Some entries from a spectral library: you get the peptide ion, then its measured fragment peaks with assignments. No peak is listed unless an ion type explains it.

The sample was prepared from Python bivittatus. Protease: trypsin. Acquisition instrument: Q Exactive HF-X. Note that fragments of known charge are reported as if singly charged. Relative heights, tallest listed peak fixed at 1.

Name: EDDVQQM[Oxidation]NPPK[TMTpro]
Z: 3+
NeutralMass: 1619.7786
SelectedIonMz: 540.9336
mz_array: [184.108, 212.103, 217.082, 227.066, 245.077, 257.124, 262.086, 276.101, 305.214, 342.093, 360.104, 390.144, 404.160, 431.177, 441.161, 451.320, 459.172, 548.373, 587.231, 627.415, 645.425, 715.289, 759.469]
intensity_array: [0.02, 0.02, 0.03, 0.10, 0.02, 0.05, 0.05, 0.03, 0.06, 0.13, 0.08, 0.03, 0.03, 0.02, 0.06, 0.30, 0.02, 1.00, 0.03, 0.03, 0.76, 0.02, 0.02]
ion: ["internal NP-CO", "internal NP", "a2", "b2-H2O", "b2", "internal QQ", "internal M[Oxidation]N", "internal QM[Oxidation]", "intact tag", "b3-H2O", "b3", "internal QM[Oxidation]N", "internal QQM[Oxidation]", "a4", "b4-H2O", "y1", "b4", "y2", "b5", "y3-H2O", "y3", "b6", "y4"]
P(correct): 99%

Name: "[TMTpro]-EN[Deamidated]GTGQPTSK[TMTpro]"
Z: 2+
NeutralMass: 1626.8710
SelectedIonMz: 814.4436
mz_array: [305.214, 406.262, 434.257, 451.320, 538.352, 549.284, 606.306, 639.400, 679.358, 707.352, 718.442, 736.452, 764.373, 805.437, 847.485, 864.439, 864.509, 874.423, 892.433, 921.533, 1022.578, 1072.522, 1079.601, 1090.532, 1159.552, 1177.561, 1194.629, 1627.877]
intensity_array: [0.05, 0.02, 0.08, 0.08, 0.08, 0.16, 0.02, 0.02, 0.02, 0.05, 0.02, 0.43, 0.05, 0.04, 0.02, 0.07, 0.01, 0.02, 0.30, 0.05, 0.01, 0.01, 0.12, 0.03, 0.01, 0.02, 0.04, 1.00]
ion: ["intact tag", "a1", "b1", "y1", "y2", "b2", "b3", "y3", "a4", "b4", "y4-H2O", "y4", "b5", "p-H2O 2+", "y5-NH3", "a6", "y5", "b6-H2O", "b6", "y6", "y7", "b8-H2O", "y8", "b8", "b9-H2O", "b9", "y9", "p"]
P(correct): 99%

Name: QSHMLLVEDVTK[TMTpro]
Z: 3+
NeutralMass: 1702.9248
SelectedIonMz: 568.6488
mz_array: [110.072, 185.165, 187.108, 199.071, 201.123, 213.160, 215.103, 227.066, 229.118, 245.077, 269.107, 305.214, 326.134, 335.146, 336.130, 344.145, 353.157, 356.138, 382.191, 451.320, 456.202, 466.187, 467.171, 469.222, 484.197, 495.274, 534.357, 552.368, 579.271, 580.254, 597.281, 651.436, 682.370, 692.355, 693.337, 710.365, 766.463, 781.439, 792.408, 809.434, 895.505, 938.477, 1035.487, 1053.503]
intensity_array: [0.22, 0.04, 0.11, 0.02, 0.05, 0.02, 0.02, 0.09, 0.05, 0.09, 0.05, 0.12, 0.02, 0.07, 0.07, 0.08, 0.09, 0.03, 0.03, 0.65, 0.02, 0.05, 0.11, 0.03, 0.11, 0.03, 0.05, 1.00, 0.08, 0.17, 0.29, 0.06, 0.05, 0.11, 0.12, 0.39, 0.08, 0.03, 0.04, 0.13, 0.02, 0.03, 0.09, 0.09]
ion: ["imm H", "internal LV-CO", "internal DV-CO", "b2-NH3", "internal VT", "internal LV", "internal DV", "internal ED-H2O", "internal VE", "internal ED", "internal HM", "intact tag", "internal VED-H2O", "b3-H2O", "b3-NH3", "internal VED", "b3", "internal SHM", "internal HML", "y1", "a4", "b4-H2O", "b4-NH3", "internal SHML", "b4", "internal HMLL", "y2-H2O", "y2", "b5-H2O", "b5-NH3", "b5", "y3", "a6", "b6-H2O", "b6-NH3", "b6", "y4", "a7", "b7-NH3", "b7", "y5", "b8", "b9-H2O", "b9"]
P(correct): 99%

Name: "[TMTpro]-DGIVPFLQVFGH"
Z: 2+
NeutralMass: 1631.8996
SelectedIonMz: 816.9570
mz_array: [110.072, 120.081, 156.077, 195.088, 200.140, 213.098, 217.133, 228.134, 242.150, 245.128, 305.214, 341.219, 342.156, 358.212, 420.241, 459.235, 477.262, 486.272, 562.352, 570.268, 585.341, 587.293, 590.347, 661.421, 689.415, 700.377, 786.469, 905.543, 933.536, 944.498, 1018.628, 1046.620, 1146.685, 1174.678, 1273.748, 1420.810, 1477.824, 1632.900]
intensity_array: [0.28, 0.08, 0.61, 0.07, 0.02, 0.36, 0.08, 0.03, 0.03, 0.12, 0.04, 0.02, 0.03, 0.10, 0.11, 0.07, 0.05, 0.19, 0.08, 0.04, 0.06, 0.02, 0.38, 0.05, 1.00, 0.02, 0.12, 0.05, 0.24, 0.11, 0.02, 0.15, 0.02, 0.13, 0.04, 0.02, 0.02, 0.11]
ion: ["imm H", "imm F", "y1", "y2-H2O", "internal QV-CO", "y2", "internal PF-CO", "internal QV", "internal LQ", "internal PF", "intact tag", "internal LQV", "y3-H2O", "internal PFL", "b1", "y4", "b2", "internal PFLQ", "a3", "y5-NH3", "internal PFLQV", "y5", "b3", "a4", "b4", "y6", "b5", "a6", "b6", "y8", "a7", "b7", "a8", "b8", "b9", "b10", "b11", "p"]
P(correct): 99%

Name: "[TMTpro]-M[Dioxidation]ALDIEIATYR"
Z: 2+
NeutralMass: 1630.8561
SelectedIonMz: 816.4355
mz_array: [136.076, 158.092, 175.119, 305.214, 338.182, 468.245, 623.351, 767.393, 865.478, 980.506, 1009.519, 1164.625, 1439.733, 1631.861]
intensity_array: [0.09, 0.04, 0.27, 0.11, 0.06, 0.03, 0.11, 0.14, 0.28, 0.04, 0.11, 0.06, 0.04, 1.00]
ion: ["imm Y", "y1-NH3", "y1", "intact tag", "y2", "b1", "y5", "b4", "y7", "y8", "b6", "y10", "b10-H2O", "p"]
P(correct): 90%